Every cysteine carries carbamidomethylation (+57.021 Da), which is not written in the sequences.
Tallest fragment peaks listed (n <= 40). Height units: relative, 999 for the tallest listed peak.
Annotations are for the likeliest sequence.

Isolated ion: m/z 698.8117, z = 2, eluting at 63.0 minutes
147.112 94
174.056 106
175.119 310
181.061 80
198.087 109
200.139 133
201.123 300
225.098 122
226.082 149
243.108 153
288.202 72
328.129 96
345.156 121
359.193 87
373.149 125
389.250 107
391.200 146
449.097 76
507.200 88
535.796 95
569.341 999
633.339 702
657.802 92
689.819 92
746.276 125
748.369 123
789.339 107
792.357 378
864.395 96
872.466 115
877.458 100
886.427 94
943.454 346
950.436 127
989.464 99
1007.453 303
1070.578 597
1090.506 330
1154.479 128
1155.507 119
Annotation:
| m/z | ion |
|---|---|
| 175.119 | y(1) |
| 288.202 | y(2) |
| 389.250 | y(3) |
| 633.339 | y(5) |
| 748.369 | y(6) |
| 950.436 | y(8) |
| 1007.453 | y(9) |
| 243.108 | b(2) |
| 569.341 | y(5)-CH4SO |
| 886.427 | y(8)-CH4SO |
| 943.454 | y(9)-CH4SO |
| 225.098 | b(2)-H2O |
| 226.082 | b(2)-NH3 |
| 373.149 | b(3)-NH3 |
| 746.276 | b(7)-H2O |
| 689.819 | p-H2O++ |
Peptide matches:
* QNFGSDDPM(+15.99)TIR (very high)
Mods: oxidation on M9 | Elemental formula: C57H89N17O22S | Precursor mass error: -0.0 ppm | Intensity explained: 52% | Bonds covered: 8 of 11 | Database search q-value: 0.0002 | Taxon: Bdellovibrio bacteriovorus | Order not shown by the fragments: Q1-N2, S5-D6, P8-M9

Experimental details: Sample conditions: organism: Bdellovibrio bacteriovorus; material: cells; extract: whole cell extract; method: Q Exactive, HCD, 120 min gradient. Peptides were generated by digestion with trypsin. Fragmentation = HCD.